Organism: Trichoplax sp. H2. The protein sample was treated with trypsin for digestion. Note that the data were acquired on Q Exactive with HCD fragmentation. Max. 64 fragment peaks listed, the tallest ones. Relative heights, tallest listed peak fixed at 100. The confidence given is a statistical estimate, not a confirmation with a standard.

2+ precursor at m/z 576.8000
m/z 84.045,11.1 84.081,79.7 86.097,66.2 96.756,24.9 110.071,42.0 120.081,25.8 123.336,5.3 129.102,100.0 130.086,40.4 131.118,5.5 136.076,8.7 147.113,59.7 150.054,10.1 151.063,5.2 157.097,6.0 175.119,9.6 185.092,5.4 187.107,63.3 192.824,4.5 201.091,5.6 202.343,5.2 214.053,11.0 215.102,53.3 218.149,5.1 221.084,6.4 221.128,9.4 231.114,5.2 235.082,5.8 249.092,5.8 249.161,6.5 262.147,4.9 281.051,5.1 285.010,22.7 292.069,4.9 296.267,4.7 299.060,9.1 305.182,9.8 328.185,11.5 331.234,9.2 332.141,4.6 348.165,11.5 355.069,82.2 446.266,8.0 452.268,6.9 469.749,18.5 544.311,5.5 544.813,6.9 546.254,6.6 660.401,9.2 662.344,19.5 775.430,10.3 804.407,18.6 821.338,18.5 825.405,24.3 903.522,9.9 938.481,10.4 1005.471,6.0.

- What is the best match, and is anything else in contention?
  DVLYKNDGTK, very strong

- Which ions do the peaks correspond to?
  84.081 [imm(K-NH3)]; 86.097 [imm(L/I)]; 129.102 [y1-H2O+]; 130.086 [y1-NH3+]; 136.076 [imm(Y)]; 147.113 [y1+]; 187.107 [a2+]; 215.102 [b2+]; 305.182 [y3+]; 328.185 [b3+]; 469.749 [y8++]; 662.344 [y6+]; 825.405 [y7+]; 938.481 [y8+]